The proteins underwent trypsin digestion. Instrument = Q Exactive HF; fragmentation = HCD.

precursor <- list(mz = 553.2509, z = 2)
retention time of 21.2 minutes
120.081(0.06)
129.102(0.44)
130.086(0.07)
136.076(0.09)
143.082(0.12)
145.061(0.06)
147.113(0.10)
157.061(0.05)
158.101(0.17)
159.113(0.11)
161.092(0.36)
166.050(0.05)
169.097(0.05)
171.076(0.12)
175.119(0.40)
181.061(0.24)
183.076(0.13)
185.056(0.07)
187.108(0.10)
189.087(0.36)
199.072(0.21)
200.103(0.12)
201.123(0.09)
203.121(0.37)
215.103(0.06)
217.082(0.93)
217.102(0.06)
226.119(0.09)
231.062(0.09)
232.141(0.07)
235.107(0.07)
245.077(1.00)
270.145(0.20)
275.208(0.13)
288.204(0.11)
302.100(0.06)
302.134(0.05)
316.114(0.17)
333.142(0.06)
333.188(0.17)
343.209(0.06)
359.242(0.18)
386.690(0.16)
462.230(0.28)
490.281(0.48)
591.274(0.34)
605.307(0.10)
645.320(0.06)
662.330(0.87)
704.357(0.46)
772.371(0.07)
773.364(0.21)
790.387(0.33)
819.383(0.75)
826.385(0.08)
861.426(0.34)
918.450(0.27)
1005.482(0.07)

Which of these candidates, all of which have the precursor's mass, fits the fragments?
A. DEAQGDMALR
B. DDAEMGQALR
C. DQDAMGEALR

Option A, DEAQGDMALR.

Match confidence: 99%
What each peak is: 175.12 y1; 288.20 y2; 359.24 y3; 490.28 y4; 605.31 y5; 662.33 y6; 790.39 y7; 861.43 y8; 245.08 b2; 316.11 b3; 772.37 y7-H2O; 773.36 y7-NH3; 386.69 y7-H2O 2+; 217.08 a2; 200.10 internal AQ